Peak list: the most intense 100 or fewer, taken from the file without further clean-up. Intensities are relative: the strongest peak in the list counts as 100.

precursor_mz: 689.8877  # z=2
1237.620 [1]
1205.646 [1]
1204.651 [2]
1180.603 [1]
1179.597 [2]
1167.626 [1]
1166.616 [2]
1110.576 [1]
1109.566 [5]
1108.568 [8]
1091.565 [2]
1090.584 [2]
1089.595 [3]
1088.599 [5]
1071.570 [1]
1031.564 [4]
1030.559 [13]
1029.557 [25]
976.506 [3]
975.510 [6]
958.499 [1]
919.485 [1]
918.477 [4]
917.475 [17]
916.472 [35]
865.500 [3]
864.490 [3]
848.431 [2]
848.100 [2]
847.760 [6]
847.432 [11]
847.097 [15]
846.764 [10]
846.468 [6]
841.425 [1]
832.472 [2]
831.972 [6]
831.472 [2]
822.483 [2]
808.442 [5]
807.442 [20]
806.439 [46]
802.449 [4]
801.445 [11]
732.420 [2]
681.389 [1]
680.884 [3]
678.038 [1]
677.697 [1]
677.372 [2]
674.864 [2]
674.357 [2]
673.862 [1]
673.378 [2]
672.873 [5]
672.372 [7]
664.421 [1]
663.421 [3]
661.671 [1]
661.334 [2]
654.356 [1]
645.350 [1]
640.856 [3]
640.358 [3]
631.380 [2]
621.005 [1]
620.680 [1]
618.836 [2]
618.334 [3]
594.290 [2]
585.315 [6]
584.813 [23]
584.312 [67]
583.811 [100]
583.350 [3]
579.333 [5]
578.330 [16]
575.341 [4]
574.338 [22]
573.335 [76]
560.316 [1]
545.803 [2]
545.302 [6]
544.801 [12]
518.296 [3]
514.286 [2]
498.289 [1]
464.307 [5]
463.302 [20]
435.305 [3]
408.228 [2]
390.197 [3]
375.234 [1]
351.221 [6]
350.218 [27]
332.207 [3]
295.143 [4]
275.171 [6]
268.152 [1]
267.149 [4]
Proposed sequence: VIHIDIDPTSIR (confidence 99%)
Chemical formula: C61H103N17O19
Theoretical neutral mass: 1377.7616 Da
Cleavages seen: 9 of 11
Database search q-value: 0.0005
Measured neutral mass: 1377.761 Da
Residues whose order the peaks leave open: I6-D7, P8-T9
Peak identities: y10(2+) at 583.811 | y5 at 573.335 | y10(2+) M+1 at 584.312 | b7 at 806.439 | y8 at 916.472 | b3 at 350.218 | y9 at 1029.557 | y10(2+) M+2 at 584.813 | y5 M+1 at 574.338 | b4 at 463.302 | b7 M+1 at 807.442 | y8 M+1 at 917.475 | b5 at 578.330 | y9 M+1 at 1030.559 | y7 at 801.445 | b3 M+1 at 351.221 | y10(2+) M+3 at 585.315 | b7 M+2 at 808.442 | b4 M+1 at 464.307 | b5 M+1 at 579.333 | y9 M+2 at 1031.564 | y7 M+1 at 802.449 | y5 M+2 at 575.341 | y8 M+2 at 918.477 | b3-H2O at 332.207 | y11(2+) at 640.358 | y11(2+) M+1 at 640.856 | precursor-H2O(2+) at 680.884 | a4 at 435.305 | y10 at 1166.616 | b11 at 1204.651 | b10 at 1091.565 | b5-H2O at 560.316 | precursor-H2O(2+) M+1 at 681.389 | y10 M+1 at 1167.626 | y3 at 375.234 | b11 M+1 at 1205.646 | y8 M+3 at 919.485

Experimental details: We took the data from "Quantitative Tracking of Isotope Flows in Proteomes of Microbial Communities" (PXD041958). The study develops a proteomic stable isotope probing method that identifies and quantifies 15N incorporation into thousands of proteins from microbial community samples. It was validated with acid mine drainage biofilm standards of known 15N enrichment and then used to follow 15N flow from established into regrowing biofilms over time. These runs are repeat injections of one dynamic SIP sample at the first time point. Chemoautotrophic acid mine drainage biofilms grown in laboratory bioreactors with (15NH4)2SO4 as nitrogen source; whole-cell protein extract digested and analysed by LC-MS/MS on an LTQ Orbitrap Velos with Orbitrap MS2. For digestion, trypsin was used. The fragmentation method was CID, and the measurements were made on LTQ Orbitrap Velos.